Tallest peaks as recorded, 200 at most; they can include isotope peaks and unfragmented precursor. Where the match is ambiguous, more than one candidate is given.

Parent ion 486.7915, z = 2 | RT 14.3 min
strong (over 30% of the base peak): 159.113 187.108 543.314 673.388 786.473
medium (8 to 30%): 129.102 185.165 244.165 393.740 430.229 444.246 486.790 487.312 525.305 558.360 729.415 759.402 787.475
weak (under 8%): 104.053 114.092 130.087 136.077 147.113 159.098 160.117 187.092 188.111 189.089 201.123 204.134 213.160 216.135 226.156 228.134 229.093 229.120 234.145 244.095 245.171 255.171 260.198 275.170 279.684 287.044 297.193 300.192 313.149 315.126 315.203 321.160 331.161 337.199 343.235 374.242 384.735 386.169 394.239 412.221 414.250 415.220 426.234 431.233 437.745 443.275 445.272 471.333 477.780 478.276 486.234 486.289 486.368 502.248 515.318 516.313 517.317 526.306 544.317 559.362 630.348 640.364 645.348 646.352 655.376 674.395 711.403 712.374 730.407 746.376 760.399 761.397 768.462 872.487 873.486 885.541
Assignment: SVLDSKVPK (99%)
Modified residues: none; Chemical formula: C43H77N11O14; Calculated monoisotopic mass: 971.5651 Da; Precursor mass error: +3.4 ppm; Explained intensity: 73%; Cleavages seen: 8 of 8; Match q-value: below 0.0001
Peak labels: 159.113: a2, 786.473: y7, 187.108: b2, 673.388: y6, 393.740: y7^2, 244.165: y2, 486.790: p^2, 787.475: y7+i, 558.360: y5, 430.229: int. DSKV, 129.102: y1-H2O, 729.415: b7, 444.246: int. LDSK, 394.239: y7^2+i, 674.395: y6+i, 147.113: y1, 343.235: y3, 443.275: y8^2, 331.161: int. DSK, 216.135: int. SK, 160.117: a2+i, 229.120: int. LD, 226.156: y2-H2O, 559.362: y5+i, 711.403: b7-H2O, 300.192: b3, 630.348: b6, 315.203: int. SKV, 415.220: b4, 279.684: y5^2, 477.780: p-H2O^2, 768.462: y7-H2O, 188.111: b2+i, 130.087: y1-NH3, 313.149: int. DSK-H2O, 471.333: y4, 297.193: int. SKV-H2O, 431.233: int. DSKV+i, 201.123: int. LD-CO, 384.735: y7-H2O^2, 245.171: y2+i, 337.199: y6^2, 655.376: y6-H2O, 478.276: p-NH3^2, 502.248: b5, 885.541: y8
Looks chimeric with: VLNEAAVAGK (2+, m/z 486.28): 204.134: y2, 213.160: b2, 275.170: y3, 374.242: y4, 516.313: y6, 759.402: y8, 872.487: y9

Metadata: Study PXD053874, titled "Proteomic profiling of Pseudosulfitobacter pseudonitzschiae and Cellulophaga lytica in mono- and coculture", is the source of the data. The study covers Cellulophaga lytica and Pseudosulfitobacter pseudonitzschiae. The sample: material: cells from agar colonies; medium: RMAR agar (1.2% agar). Proteins were subjected to digestion with trypsin. These are HCD spectra acquired on Orbitrap Exploris 480.